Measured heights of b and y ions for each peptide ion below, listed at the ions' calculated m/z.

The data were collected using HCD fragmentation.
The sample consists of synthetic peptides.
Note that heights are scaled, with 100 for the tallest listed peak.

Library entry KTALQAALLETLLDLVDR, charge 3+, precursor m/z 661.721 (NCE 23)
175.1190 3 y1
290.1459 15 y2
342.7056 3 b7++
365.7083 3 y6++
389.2143 21 y3
399.2476 7 b8++
414.2711 1 b4
422.2504 3 y7++
455.7896 10 b9++
472.7742 4 y8++
502.2984 17 y4
520.3110 15 b10++
542.3297 3 b5
570.8348 33 b11++
593.8375 3 y10++
613.3668 8 b6
617.3253 79 y5
627.3768 21 b12++
650.3796 3 y11++
683.9188 8 b13++
684.4039 17 b7
730.4094 100 y6
741.4323 17 b14++
797.4880 25 b8
797.9744 10 b15++
843.4935 19 y7
910.5720 14 b9
944.5411 21 y8
1039.6146 11 b10
1073.5837 11 y9
1140.6624 14 b11
1186.6677 3 y10
1253.7463 3 b12

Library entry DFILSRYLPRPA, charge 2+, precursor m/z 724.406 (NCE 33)
187.1077 26 y2
263.1026 22 b2
366.7056 1 b6++
376.1867 15 b3
436.7587 2 y7++
440.2616 15 y4
480.2747 3 y8++
489.2708 3 b4
536.8167 2 y9++
553.3456 5 y5
593.3588 4 y10++
631.3562 53 b10++
666.8929 100 y11++
679.8826 5 b11++
716.4090 18 y6
732.4039 5 b6
895.4672 2 b7
1008.5513 12 b8

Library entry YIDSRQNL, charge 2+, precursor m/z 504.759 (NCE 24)
132.1019 3 y1
246.1448 3 y2
277.1547 23 b2
392.1816 6 b3
439.2118 9 b7++
617.3365 14 y5
732.3635 100 y6
763.3734 5 b6
877.4163 6 b7

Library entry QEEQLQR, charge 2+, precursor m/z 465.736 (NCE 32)
175.1190 83 y1
258.1085 24 b2
303.1775 78 y2
416.2616 79 y3
544.3202 60 y4
673.3628 100 y5
756.3522 8 b6
802.4053 13 y6

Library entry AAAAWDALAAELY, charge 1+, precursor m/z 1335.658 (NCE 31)
143.0815 9 b2
182.0812 3 y1
214.1186 36 b3
285.1557 62 b4
295.1652 6 y2
424.2078 8 y3
495.2449 16 y4
566.2820 14 y5
586.2620 60 b6
657.2991 89 b7
770.3832 100 b8
841.4203 63 b9
912.4574 26 b10
1041.5000 13 b11

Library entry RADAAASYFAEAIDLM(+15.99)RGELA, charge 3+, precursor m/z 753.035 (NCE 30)
203.1390 40 y2
403.6932 9 b8++
477.2274 43 b9++
512.7460 42 b10++
545.3042 9 y5
556.2838 14 b6
577.2673 29 b11++
612.7858 18 b12++
643.3158 26 b7
692.3396 16 y6
805.4236 17 y7
806.3792 82 b8
920.4506 61 y8
922.4484 6 y17++
934.9516 13 b17++
953.4476 45 b9
963.4623 8 b18++
1024.4846 27 b10
1027.9836 100 b19++
1033.5347 31 y9
1104.5718 16 y10
1153.5272 19 b11
1224.5643 26 b12
1233.6144 10 y11
1304.6515 6 y12